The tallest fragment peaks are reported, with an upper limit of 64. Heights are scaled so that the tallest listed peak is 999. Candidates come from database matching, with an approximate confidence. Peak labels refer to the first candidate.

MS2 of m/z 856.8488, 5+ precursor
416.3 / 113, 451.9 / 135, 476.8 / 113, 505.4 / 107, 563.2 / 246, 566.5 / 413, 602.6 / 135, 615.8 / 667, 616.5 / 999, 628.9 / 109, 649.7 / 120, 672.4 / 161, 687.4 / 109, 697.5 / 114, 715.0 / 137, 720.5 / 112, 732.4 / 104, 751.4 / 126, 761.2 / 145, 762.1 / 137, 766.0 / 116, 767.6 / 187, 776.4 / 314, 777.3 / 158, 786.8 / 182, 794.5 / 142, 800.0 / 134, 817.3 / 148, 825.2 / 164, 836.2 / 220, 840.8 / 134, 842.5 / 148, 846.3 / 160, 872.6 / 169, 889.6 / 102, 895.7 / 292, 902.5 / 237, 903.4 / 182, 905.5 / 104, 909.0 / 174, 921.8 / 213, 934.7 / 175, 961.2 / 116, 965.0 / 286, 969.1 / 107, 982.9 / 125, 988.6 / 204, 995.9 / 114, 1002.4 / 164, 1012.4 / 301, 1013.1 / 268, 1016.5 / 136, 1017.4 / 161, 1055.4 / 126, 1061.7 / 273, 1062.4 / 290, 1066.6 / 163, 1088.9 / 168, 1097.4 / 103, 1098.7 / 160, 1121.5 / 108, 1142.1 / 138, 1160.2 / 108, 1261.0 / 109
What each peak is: y3 = 416.3, y7++ = 451.9, y4 = 563.2, b8++ = 566.5, b9++ = 615.8, b5 = 776.4, b5 isotope = 777.3, b6 = 889.6, y7 = 902.5, y8 = 1016.5, b7 = 1017.4, y18++ = 1061.7
Peptide: (+229.16)-TNIAFLQNVLNNQQFLAGTVDTQFIDENPELFQLR
Assignment confidence: high
Modifications: a TMT 6/10/11-plex tag on the N-terminus; Theoretical neutral mass: 4279.2116 Da; Cleavages seen: 10 of 34; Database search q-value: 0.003; Protein: Pyruvate carboxylase, mitochondrial (PC, P11498); Position in protein: 457-491; Protein's organism: Homo sapiens

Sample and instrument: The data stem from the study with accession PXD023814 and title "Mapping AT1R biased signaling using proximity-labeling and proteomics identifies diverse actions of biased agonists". The sample was taken from Homo sapiens. Sample conditions: material: cells (streptavidin-enriched proximity-labeled proteins); genotype: doxycycline-inducible AT1R-APEX overexpression; extract: biotin-streptavidin enrichment; method: TMT multiplexed labeling, Orbitrap. Digestion was done with trypsin. The peptide ions were fragmented by CID. Fragments were measured at unit resolution, so match them within 0.5 m/z.